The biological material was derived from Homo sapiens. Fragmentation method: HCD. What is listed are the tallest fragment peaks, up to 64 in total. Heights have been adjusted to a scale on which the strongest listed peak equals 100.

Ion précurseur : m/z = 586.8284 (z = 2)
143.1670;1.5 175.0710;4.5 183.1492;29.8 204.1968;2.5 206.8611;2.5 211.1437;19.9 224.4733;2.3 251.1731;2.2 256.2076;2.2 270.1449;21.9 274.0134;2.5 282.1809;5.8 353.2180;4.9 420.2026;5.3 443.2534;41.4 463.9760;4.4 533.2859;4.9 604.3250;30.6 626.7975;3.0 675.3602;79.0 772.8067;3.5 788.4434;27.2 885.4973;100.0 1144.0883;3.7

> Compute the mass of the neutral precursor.
1171.642 Da [(m/z − 1.00728) × 2].

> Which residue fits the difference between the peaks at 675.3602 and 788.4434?
A difference of 113.0832 is observed; it matches leucine or isoleucine (L/I), residue mass 113.0841.

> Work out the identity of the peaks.
420.2026 [y3 +NMR] | 533.2859 [y4 +L] | 604.3250 [y5 +A] | 675.3602 [y6 +A] | 788.4434 [y7 +L] | 885.4973 [y8 +P] | 443.2534 [y8++] | 175.0710 [b2 +SS] | 270.1449 [b3-H2O] | 183.1492 [int(LP-CO)] | 211.1437 [int(LP)] | 282.1809 [int(PLA)] | 353.2180 [int(PLAA)]

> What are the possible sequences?
#1 SSLPLAALNMR (confidence 99%)

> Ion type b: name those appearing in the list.
b2.